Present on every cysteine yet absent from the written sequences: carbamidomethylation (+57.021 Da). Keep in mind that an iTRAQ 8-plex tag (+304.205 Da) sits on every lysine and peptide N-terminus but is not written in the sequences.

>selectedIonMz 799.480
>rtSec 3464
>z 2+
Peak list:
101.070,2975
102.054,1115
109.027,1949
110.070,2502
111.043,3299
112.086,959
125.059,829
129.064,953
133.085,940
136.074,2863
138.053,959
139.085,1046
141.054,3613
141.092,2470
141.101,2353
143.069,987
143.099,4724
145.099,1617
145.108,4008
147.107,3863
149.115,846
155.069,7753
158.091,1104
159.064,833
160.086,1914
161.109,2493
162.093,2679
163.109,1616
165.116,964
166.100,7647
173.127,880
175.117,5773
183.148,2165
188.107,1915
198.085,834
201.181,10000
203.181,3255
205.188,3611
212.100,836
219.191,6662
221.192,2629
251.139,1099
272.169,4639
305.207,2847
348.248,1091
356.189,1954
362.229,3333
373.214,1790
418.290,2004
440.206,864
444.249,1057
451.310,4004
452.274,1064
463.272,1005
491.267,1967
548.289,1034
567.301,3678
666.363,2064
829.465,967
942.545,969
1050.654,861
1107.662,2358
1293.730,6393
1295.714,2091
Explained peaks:
102.05  Imm-E
112.09  Imm-R-NH3
158.09  y1-NH3
175.12  y1
305.21  cleaved tag
356.19  y3-NH3
362.23  b1
373.21  y3
444.25  y4
463.27  a2
491.27  b2
548.29  b3
829.47  b6
942.55  b7
1050.65  y10
1107.66  y11
First choice: GEGPIALVLAPTR
How sure: high, 90%
PTMs: only the fixed ones | Elemental formula: C65[13C]7H124N19[15N]O20 | Monoisotopic mass: 1596.9506 Da | Explained intensity: 18% | Backbone bonds with an ion: 8 of 12 | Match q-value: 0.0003 | From protein: RNA helicase (mahe, Q9W3M7) | Residues: 308-320 | Taxon: Drosophila melanogaster | Measured neutral mass: 1596.945 Da

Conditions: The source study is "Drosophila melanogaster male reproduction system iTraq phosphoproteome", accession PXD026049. Taxonomy: Drosophila melanogaster. Sample details: material: male reproductive system (testis, accessory gland, ejaculatory duct, ejaculatory bulb); extract: TiO2 phosphopeptide enrichment; mixed conditions: Wolbachia wMel-infected and uninfected males, 3 replicates each. Enzyme: trypsin. Recorded with HCD fragmentation (instrument: Q Exactive HF).